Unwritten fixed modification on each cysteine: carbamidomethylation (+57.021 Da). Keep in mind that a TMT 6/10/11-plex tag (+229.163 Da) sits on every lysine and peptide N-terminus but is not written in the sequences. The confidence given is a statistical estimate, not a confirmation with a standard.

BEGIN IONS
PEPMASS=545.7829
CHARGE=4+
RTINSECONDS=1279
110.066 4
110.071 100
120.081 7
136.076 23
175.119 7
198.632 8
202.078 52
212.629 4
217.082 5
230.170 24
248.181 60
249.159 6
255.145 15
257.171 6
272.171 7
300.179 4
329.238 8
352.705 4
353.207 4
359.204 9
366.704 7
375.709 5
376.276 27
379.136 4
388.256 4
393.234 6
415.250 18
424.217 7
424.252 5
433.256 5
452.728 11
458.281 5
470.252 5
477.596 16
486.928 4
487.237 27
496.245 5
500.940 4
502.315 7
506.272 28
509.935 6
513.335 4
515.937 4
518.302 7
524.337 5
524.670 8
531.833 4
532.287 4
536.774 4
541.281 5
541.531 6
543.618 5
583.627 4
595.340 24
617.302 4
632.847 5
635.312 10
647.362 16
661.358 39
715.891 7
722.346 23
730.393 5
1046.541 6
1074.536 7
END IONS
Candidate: YLRPFATEGGHSEFSPR
Reliability: 99%
Formula: C96[13C]4H147N26[15N]O28 | Error: +0.5 ppm | Bond coverage: 9 of 16 | Observed mass: 2179.102 Da | Residues whose order the peaks leave open: L2-G9
Ion assignments: 110.071 = immonium H, 661.358 = b(10)(2+), 506.272 = y(4), 230.170 = tag ion, 136.076 = immonium Y, 722.346 = y(6), 255.145 = y(2)-NH3, 635.312 = y(5), 359.204 = y(3), 272.171 = y(2), 175.119 = y(1), 120.081 = immonium F, 393.234 = b(1), 541.531 = p-NH3(4+), 541.281 = p-H2O(4+), 632.847 = b(9)(2+), 217.082 = SE internal, 486.928 = b(11)(3+), 515.937 = b(12)(3+), 617.302 = y(5)-H2O

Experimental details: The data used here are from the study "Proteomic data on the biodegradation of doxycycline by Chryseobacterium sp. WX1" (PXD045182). Origin (species): Chryseobacterium sp. P567. Recorded for this sample: strain: WX1; material: cells; time: 24 h; medium: doxycycline degradation medium. Digestion: trypsin. Mass spectrometer Orbitrap Exploris 480, fragmentation HCD.